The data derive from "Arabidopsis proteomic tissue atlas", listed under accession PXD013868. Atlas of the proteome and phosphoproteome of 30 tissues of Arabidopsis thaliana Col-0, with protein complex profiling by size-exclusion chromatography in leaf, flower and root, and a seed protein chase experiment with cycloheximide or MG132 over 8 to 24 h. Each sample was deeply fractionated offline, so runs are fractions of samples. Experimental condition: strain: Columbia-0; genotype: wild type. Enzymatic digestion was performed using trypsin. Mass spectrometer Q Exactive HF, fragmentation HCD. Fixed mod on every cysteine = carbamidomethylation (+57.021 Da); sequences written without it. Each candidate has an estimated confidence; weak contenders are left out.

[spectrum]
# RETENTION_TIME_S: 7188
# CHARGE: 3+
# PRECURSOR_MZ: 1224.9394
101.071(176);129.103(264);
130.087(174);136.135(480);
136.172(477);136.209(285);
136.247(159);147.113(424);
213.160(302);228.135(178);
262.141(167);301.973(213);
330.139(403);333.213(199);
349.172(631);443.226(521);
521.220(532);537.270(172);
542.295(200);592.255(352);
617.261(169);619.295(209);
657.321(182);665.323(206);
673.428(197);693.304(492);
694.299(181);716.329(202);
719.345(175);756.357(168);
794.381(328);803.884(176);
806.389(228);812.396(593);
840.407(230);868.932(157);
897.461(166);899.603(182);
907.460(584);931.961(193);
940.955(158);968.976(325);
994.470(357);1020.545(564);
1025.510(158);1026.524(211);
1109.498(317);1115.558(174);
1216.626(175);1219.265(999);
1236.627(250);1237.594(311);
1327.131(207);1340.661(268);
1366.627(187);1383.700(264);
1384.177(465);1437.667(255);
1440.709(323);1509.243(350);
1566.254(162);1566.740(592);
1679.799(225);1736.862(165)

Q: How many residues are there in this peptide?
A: Its length is 34 residues.

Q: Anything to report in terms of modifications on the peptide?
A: Negative.

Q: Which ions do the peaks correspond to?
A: y1 +K (147.113), y2 +D (262.141), y3 +S (349.172), y5 +GD (521.220), y6 +A (592.255), y7 +T (693.304), y8 +L (806.389), y10 +ST (994.470), y11 +D (1109.498), y12 +K (1237.594), y12²⁺ (619.295), y13 +E (1366.627), y14 +A (1437.667), y14²⁺ (719.345), y16 +LE (1679.799), y16²⁺ (840.407), y19²⁺ +GSI (968.976), y20²⁺ +I (1025.510), y25²⁺ (1327.131), y29²⁺ (1566.254), b3 +NSQ (330.139), b4 +L (443.226), b5 +V (542.295), b6 +D (657.321), b7 +H (794.381), b8 +L (907.460), b9 +L (1020.545), b11 +SE (1236.627), b14²⁺ +CNL (812.396), b15 +I (1736.862), b15²⁺ (868.932), b16²⁺ +G (897.461), b17²⁺ +S (940.955), b25²⁺ (1383.700), y1-H2O (129.103), y1-NH3 (130.087), b14-NH3²⁺ (803.884), b17-H2O²⁺ (931.961), parent-NH3³⁺ (1219.265), internal-LV (213.160), internal-NL (228.135), immonium Q (101.071)

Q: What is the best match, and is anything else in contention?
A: NSQLVDHLLSECNLIGSILEAEKDSTLTAGDSDK (0.99)

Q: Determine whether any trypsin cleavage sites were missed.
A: After K23; 1 in total.

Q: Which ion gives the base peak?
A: That peak, m/z 1219.265, is parent-NH3³⁺: the whole peptide after loss of ammonia.